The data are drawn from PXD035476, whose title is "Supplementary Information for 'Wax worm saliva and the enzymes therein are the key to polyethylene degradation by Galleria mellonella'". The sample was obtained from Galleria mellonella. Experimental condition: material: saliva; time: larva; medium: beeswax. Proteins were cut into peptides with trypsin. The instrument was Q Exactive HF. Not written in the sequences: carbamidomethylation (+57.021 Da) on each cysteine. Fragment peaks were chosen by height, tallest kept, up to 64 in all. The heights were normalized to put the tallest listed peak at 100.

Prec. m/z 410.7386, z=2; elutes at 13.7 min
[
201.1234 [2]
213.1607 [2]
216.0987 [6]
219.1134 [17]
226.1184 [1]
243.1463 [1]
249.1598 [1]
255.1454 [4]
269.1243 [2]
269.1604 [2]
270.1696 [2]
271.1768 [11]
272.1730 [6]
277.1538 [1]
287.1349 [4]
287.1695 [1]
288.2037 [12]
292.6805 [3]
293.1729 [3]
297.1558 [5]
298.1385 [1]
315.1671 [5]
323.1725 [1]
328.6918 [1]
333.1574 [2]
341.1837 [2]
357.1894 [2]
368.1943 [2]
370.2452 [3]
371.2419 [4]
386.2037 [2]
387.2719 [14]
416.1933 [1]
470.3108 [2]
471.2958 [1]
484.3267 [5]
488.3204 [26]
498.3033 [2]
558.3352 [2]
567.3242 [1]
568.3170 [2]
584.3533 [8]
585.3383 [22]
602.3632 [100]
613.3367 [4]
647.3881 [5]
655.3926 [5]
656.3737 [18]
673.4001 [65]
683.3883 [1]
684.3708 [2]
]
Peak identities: 288.20 is y2+ | 387.27 is y3+ | 488.32 is y4+ | 602.36 is y5+ | 673.40 is y6+ | 219.11 is b2+ | 333.16 is b3+ | 271.18 is y2-NH3+ | 370.25 is y3-NH3+ | 470.31 is y4-H2O+ | 471.30 is y4-NH3+ | 584.35 is y5-H2O+ | 585.34 is y5-NH3+ | 292.68 is y5-H2O++ | 293.17 is y5-NH3++ | 655.39 is y6-H2O+ | 656.37 is y6-NH3+ | 328.69 is y6-NH3++ | 416.19 is b4-H2O+ | 201.12 is internal TV | 213.16 is internal VI | 216.10 is internal NT | 269.12 is internal ANT-H2O | 287.13 is internal ANT | 297.16 is internal NTV-H2O | 315.17 is internal NTV | 386.20 is internal ANTV
Match: FANTVIR
Match confidence: 0.99
Formula: C37H61N11O10
Share of listed intensity explained: 86%
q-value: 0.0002